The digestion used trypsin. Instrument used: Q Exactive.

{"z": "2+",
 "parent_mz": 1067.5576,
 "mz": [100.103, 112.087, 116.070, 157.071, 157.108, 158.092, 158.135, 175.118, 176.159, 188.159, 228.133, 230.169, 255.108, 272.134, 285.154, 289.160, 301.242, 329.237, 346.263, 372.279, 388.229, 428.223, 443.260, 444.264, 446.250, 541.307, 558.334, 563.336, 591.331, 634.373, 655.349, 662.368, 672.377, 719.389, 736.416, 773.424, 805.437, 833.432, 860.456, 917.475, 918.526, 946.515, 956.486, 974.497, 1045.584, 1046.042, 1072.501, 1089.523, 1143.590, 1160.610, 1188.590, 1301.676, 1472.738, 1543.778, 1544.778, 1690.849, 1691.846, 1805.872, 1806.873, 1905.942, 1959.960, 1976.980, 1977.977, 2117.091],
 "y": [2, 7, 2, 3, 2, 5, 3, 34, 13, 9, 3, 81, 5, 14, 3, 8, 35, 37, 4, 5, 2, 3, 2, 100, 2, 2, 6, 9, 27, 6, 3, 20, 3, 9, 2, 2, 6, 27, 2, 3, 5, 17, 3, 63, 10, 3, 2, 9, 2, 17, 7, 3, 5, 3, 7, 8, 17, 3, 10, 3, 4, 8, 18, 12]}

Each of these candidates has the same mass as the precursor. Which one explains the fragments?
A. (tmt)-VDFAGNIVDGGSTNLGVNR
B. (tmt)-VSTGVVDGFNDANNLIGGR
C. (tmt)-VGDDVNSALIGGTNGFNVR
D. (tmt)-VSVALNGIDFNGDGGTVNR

A, sequence (tmt)-VDFAGNIVDGGSTNLGVNR. Matched b and y ion counts: 25 for A, 5 for B, 5 for C and 6 for D.

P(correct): 99%
Fragment assignments:
112.087: R-NH3 immonium
157.108: y1-H2O
158.092: y1-NH3
175.118: y1
228.133: int. NI
230.169: intact tag
272.134: y2-NH3
285.154: int. GNI
289.160: y2
301.242: a1
329.237: b1
388.229: y3
428.223: y4-NH3
444.264: b2
541.307: y5-NH3
558.334: y5
563.336: a3
591.331: b3
634.373: a4
655.349: y6-NH3
662.368: b4
672.377: y6
719.389: b5
773.424: y7
805.437: a6
833.432: b6
860.456: y8
917.475: y9
918.526: a7
946.515: b7
956.486: y10-H2O
974.497: y10
1045.584: b8
1072.501: y11-NH3
1089.523: y11
1143.590: b9-NH3
1160.610: b9
1188.590: y12
1301.676: y13
1472.738: y15
1543.778: y16
1690.849: y17
1805.872: y18